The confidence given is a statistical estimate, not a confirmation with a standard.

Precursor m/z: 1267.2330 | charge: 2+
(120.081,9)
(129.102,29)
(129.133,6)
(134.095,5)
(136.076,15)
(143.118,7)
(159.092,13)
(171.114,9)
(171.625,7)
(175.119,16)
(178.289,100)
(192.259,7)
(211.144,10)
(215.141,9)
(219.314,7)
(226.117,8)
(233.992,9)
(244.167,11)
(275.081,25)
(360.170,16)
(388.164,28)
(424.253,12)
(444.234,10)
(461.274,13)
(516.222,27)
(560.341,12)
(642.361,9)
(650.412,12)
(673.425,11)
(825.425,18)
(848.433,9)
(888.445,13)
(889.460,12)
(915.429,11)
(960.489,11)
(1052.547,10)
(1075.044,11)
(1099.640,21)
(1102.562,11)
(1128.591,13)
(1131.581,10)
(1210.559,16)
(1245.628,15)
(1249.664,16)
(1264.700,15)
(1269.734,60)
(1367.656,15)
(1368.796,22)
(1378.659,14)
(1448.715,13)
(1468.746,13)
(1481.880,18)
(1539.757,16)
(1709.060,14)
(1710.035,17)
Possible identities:
1. C(+57.02)GGIQPLVNLLVGINQALLVNVTK | 0.90
Modifications: carbamidomethylation on C1 | Elemental formula: C113H197N31O32S | Matched intensity: 41% | Backbone bonds with an ion: 11 of 23 | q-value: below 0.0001 | Protein: Outer dynein arm-docking complex subunit 2 (Odad2, B2RY50) | Position in protein: 789-812 | Precursor neutral mass: 2532.451 Da | Residues the ladder does not order: C1-G3, P6-V8, N9-L10, G13-I14, N15-L18, N21-K24
Fragment ions: 129.102 (y1-18) | 275.081 (b3) | 360.170 (a4) | 388.164 (b4) | 424.253 (internal-PLVN) | 461.274 (y4) | 516.222 (b5) | 560.341 (y5) | 673.425 (y6) | 825.425 (b8) | 1052.547 (b10) | 1099.640 (y10) | 1264.700 (b12) | 1269.734 (y12) | 1368.796 (y13) | 1481.880 (y14) | 1709.060 (y16)

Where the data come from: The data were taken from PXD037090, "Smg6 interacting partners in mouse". Sample organism: Mus musculus. Sample details: material: chromatoid body from testis; genotype: control (Smg6 floxed, Ngn3-Cre negative); extract: DDX4 immunoprecipitation (chromatoid body isolation). The peptides result from digestion with trypsin. Instrument: LTQ Orbitrap Elite, HCD.